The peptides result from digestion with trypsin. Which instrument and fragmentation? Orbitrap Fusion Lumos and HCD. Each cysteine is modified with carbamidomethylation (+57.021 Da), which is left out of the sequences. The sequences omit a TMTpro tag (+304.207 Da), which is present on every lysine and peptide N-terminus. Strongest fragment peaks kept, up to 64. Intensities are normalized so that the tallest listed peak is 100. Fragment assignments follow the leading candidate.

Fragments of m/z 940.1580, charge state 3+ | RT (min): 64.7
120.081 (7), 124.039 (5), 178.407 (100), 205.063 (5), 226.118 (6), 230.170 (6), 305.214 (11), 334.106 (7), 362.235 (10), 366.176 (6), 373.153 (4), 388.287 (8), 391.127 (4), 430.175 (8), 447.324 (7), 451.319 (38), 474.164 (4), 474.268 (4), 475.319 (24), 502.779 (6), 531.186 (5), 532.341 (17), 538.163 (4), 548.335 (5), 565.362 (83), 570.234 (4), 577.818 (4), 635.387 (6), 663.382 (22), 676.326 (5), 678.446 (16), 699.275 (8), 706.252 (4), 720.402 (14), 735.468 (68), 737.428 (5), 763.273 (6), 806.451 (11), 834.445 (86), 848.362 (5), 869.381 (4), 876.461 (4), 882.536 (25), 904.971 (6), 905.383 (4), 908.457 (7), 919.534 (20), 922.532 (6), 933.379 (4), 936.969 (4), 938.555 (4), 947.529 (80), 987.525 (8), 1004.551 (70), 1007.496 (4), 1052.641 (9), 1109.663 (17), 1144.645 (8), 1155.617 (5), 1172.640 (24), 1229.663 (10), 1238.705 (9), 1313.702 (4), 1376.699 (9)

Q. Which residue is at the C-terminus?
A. Residue: lysine (K).

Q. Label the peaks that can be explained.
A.
  451.32 y1
  565.36 y2
  678.45 y3
  735.47 y4
  882.54 y5
  1052.64 y7
  1109.66 y8
  1238.71 y9
  362.24 b1
  475.32 b2
  532.34 b3
  663.38 b4
  720.40 b5
  834.45 b6
  947.53 b7
  1004.55 b8
  1172.64 b10
  1229.66 b11
  1376.70 b12
  548.34 y2-NH3
  922.53 y6-NH3
  987.53 b8-NH3
  1155.62 b10-NH3
  447.32 a2
  635.39 a4
  806.45 a6
  919.53 a7
  1144.65 a10
  205.06 int GM[+15.9949]
  226.12 int GPA
  334.11 int GM[+15.9949]E
  373.15 int PAGM[+15.9949]
  391.13 int GM[+15.9949]EG
  430.18 int PAGM[+15.9949]G
  120.08 immonium F
  305.21 tag ion

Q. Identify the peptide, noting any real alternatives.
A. GIGMGNIGPAGM[+15.9949]GM[+15.9949]EGIGFGINK
Probability correct: 0.99
Other possibilities: none close

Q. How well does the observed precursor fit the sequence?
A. Computed m/z 940.1564, giving +1.7 ppm error.

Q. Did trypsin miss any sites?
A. None.